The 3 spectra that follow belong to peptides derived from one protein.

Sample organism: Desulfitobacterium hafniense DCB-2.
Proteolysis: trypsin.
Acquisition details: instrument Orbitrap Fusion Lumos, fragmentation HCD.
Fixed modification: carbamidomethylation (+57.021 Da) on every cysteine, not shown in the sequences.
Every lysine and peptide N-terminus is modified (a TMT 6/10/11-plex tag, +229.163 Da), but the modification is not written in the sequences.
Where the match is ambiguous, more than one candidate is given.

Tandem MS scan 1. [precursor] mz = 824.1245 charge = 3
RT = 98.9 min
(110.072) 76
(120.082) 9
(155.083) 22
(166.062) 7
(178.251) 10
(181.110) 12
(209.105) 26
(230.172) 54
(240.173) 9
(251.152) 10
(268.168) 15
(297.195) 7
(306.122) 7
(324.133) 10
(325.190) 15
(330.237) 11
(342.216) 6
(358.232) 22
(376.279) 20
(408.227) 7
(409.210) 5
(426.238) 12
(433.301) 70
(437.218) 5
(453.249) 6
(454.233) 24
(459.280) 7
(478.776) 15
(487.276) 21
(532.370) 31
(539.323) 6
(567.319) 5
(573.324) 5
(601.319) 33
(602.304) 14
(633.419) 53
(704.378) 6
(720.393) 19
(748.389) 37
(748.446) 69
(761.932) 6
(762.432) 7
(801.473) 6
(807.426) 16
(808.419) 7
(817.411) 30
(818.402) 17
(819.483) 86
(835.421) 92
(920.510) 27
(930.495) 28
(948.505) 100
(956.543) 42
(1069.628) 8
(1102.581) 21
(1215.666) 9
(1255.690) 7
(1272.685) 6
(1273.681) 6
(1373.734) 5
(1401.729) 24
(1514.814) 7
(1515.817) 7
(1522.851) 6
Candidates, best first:
1) QENFSLPGLGQ(deam)IHADTVGK (98%)
Annotation: 948.505: b6 | 835.421: b5 | 819.483: y6 | 110.072: Imm-H | 433.301: y2 | 748.446: y5 | 230.172: whole tag | 633.419: y4 | 956.543: y7 | 748.389: b4 | 601.319: b3 | 532.370: y3 | 817.411: b5-H2O | 930.495: b6-H2O | 920.510: a6 | 209.105: HA internal | 454.233: PGLGQ(deam) internal | 1401.729: b11 | 155.083: PG internal | 358.232: b1 | 1102.581: b8 | 487.276: b2 | 376.279: y1 | 720.393: a4 | 807.426: a5 | 268.168: LPG internal | 478.776: y7++ | 325.190: PGLG internal | 181.110: HA-CO internal | 330.237: a1 | 251.152: IH internal | 324.133: HAD internal | 120.082: Imm-F | 1215.666: b9 | 1069.628: y8 | 459.280: a2 | 1515.817: b12 isotope | 1514.814: b12 | 762.432: y13++ isotope | 1255.690: y10 | 1273.681: b10 isotope | 761.932: y13++ | 1522.851: y13 | 1272.685: b10 | 801.473: y6-H2O | 1373.734: a11 | 573.324: a3 | 567.319: PGLGQ(deam)I internal | 437.218: GQ(deam)IH internal

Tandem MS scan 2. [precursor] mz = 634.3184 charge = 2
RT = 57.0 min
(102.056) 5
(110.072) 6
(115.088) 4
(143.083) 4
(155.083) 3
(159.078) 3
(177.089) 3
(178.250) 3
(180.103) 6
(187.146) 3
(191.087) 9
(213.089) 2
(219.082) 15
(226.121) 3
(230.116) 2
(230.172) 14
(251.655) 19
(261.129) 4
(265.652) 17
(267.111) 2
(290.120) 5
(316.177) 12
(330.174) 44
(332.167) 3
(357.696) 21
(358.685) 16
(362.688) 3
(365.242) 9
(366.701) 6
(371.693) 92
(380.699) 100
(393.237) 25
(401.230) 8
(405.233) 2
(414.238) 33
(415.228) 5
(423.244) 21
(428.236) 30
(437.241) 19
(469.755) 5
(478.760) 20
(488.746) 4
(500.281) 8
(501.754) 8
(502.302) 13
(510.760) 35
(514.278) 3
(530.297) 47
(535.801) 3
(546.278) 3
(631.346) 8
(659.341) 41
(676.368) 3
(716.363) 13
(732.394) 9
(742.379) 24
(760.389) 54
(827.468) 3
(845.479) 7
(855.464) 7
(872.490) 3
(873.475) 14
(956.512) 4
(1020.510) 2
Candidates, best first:
1) YHETIM(ox)AAS (99%)
Annotation: 380.699: b4++ | 371.693: b4-H2O++ | 760.389: b4 | 530.297: b2 | 659.341: b3 | 510.760: b6++ | 428.236: b5-H2O++ | 393.237: b1 | 742.379: b4-H2O | 437.241: b5++ | 219.082: M(ox)A internal | 873.475: b5 | 230.172: whole tag | 502.302: a2 | 365.242: a1 | 191.087: M(ox)A-CO internal | 732.394: a4 | 501.754: b6-H2O++ | 631.346: a3 | 845.479: a5 | 855.464: b5-H2O | 110.072: Imm-H | 102.056: Imm-E | 290.120: M(ox)AA internal | 956.512: b6-CH4SO | 143.083: AA internal | 115.088: AA-CO internal | 261.129: IM(ox) internal | 159.078: y2-H2O | 177.089: y2 | 546.278: b7++ | 332.167: IM(ox)A internal | 230.116: y3-H2O | 1020.510: b6 | 267.111: HE internal

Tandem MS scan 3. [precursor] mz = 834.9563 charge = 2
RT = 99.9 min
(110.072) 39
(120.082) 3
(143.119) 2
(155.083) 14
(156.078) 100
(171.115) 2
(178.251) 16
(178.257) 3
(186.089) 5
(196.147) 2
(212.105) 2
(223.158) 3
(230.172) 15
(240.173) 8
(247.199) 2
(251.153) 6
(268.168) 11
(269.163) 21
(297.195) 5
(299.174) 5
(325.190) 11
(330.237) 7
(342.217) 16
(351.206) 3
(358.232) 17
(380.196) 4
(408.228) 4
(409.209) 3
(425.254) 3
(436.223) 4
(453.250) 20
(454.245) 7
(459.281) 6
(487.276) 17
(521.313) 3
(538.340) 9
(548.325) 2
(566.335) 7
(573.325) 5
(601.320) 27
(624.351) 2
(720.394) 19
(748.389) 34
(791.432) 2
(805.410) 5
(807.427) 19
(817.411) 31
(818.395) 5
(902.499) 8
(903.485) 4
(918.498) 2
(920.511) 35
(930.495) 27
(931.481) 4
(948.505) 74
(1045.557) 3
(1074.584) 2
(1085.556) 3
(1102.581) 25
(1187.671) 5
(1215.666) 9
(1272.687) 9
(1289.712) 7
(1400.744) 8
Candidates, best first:
1) QENFSLPGLGQIH (99%)
Annotation: 156.078: y1 | 948.505: b6 | 110.072: Imm-H | 920.511: a6 | 748.389: b4 | 817.411: b5-H2O | 601.320: b3 | 930.495: b6-H2O | 1102.581: b8 | 269.163: y2 | 453.250: PGLGQ internal | 720.394: a4 | 487.276: b2 | 358.232: b1 | 230.172: whole tag | 155.083: PG internal | 268.168: LPG internal | 325.190: PGLG internal | 1272.687: b10 | 1215.666: b9 | 1400.744: b11 | 566.335: PGLGQI internal | 330.237: a1 | 454.245: y4 | 459.281: a2 | 251.153: y2-H2O | 818.395: b5-NH3 | 299.174: LGQ internal | 573.325: a3 | 1187.671: a9 | 186.089: GQ internal | 931.481: b6-NH3 | 380.196: y3-NH3 | 1045.557: b7 | 1085.556: b8-NH3 | 120.082: Imm-F | 624.351: y6 | 171.115: GL internal | 143.119: GL-CO internal | 1074.584: a8

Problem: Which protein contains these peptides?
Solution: Hydrogenase (NiFe) small subunit HydA (Dhaf_2743, B8FWF7).

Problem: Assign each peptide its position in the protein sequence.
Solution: YHETIMAAS (86-94), QENFSLPGLGQIH (310-322), QENFSLPGLGQIHADTVGK (310-328).

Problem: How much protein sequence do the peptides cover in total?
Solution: 28/362 residues (8%).